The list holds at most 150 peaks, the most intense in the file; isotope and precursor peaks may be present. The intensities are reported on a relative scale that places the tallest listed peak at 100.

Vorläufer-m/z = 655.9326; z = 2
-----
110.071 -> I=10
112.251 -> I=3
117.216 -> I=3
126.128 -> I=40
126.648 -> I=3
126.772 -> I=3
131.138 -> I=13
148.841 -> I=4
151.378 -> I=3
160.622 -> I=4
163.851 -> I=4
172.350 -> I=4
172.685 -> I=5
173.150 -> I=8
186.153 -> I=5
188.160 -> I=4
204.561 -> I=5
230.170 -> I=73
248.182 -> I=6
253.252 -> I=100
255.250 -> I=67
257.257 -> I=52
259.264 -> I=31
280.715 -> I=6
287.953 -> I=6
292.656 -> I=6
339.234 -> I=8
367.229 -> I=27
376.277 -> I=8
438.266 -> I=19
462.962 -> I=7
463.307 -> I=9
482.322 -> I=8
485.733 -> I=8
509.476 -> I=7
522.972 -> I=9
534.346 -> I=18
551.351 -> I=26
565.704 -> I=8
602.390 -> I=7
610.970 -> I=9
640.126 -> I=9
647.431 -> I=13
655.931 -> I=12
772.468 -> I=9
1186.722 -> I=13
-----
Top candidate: [TMT6plex]-HAIIIASK[TMT6plex] 0.99
Formula: C55[13C]8H109N13[15N]2O14 | Calculated monoisotopic mass: 1309.8488 Da | Protein: Coatomer subunit alpha (KIW84_064712, A0A9D4WCI4) | Protein's organism: Pisum sativum | Residues whose order the peaks leave open: none
Identified fragments: 110.071: immonium H, 126.128: reporter ion, 131.138: reporter ion, 230.170: cleaved tag, 339.234: a1, 367.229: b1, 376.277: y1, 438.266: b2, 463.307: y2, 534.346: y3, 551.351: b3, 647.431: y4, 655.931: precursor(2+)

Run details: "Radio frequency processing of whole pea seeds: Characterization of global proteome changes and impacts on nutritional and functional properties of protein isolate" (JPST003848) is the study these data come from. The analysed material came from Lathyrus oleraceus subsp. oleraceus. Sample details: material: seed protein isolate. Proteolysis: trypsin. Instrument used: Q Exactive.